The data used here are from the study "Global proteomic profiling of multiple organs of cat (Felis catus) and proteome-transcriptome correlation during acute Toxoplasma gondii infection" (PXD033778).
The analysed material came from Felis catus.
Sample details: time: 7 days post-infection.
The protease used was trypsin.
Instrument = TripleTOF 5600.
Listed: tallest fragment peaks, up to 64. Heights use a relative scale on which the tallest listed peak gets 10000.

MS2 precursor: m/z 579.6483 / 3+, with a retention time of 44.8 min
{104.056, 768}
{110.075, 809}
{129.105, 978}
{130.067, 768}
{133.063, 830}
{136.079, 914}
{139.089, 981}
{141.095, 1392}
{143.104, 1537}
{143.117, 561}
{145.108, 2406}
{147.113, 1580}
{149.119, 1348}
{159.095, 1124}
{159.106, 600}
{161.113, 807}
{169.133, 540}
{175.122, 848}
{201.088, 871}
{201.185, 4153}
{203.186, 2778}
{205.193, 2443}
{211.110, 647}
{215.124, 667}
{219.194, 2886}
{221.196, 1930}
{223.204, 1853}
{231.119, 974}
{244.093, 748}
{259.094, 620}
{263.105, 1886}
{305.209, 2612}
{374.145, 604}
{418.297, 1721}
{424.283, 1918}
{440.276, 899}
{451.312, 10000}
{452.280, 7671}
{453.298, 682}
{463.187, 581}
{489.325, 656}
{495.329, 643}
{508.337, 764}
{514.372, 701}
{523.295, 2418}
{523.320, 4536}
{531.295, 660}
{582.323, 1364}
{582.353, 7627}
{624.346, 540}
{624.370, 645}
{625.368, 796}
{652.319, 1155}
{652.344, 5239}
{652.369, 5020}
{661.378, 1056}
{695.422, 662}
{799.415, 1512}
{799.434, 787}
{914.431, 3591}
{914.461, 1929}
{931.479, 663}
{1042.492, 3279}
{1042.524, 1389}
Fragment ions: [(451.312, "y1 +K(itraq8)"), (582.353, "y2 +M"), (452.280, "b1 +(itraq8)-F"), (523.320, "b2 +A"), (652.369, "b3 +E"), (799.434, "b4 +F"), (914.461, "b5 +D"), (1042.524, "b6 +Q"), (424.283, "a1"), (495.329, "a2"), (624.370, "a3"), (463.187, "int. AEFD")]
Candidate: (itraq8)-FAEFDQIMK(itraq8) [0.99]
Chemical formula: C66[13C]14H125N17[15N]2O21S
Error: -11.4 ppm
Cleavages seen: 8 of 8
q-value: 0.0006
From protein: Unconventional myosin-VI (MYO6, A0ABI7XDY8)